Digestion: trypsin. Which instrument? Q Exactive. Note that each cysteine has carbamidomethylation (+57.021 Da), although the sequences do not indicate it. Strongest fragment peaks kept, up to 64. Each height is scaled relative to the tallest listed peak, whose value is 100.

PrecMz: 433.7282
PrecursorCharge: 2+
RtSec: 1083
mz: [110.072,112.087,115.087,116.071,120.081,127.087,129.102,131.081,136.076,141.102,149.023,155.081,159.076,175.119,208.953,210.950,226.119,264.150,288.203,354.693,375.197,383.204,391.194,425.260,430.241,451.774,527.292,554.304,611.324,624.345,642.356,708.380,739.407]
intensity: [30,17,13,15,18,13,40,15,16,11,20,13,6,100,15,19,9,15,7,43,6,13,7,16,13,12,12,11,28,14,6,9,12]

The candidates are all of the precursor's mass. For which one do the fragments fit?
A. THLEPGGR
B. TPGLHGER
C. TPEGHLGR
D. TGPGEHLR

D
Matches (b and y ions) = 2 for A, 3 for B, 2 for C and 9 for D.

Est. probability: 99%
Interpreted peaks:
  175.119 y1
  288.203 y2
  425.260 y3
  554.304 y4
  611.324 y5
  708.380 y6
  354.693 y6²⁺
  383.204 y7²⁺
  159.076 b2
  131.081 a2
  127.087 int GP-CO
  155.081 int GP
  110.072 imm H
  112.087 imm R-NH3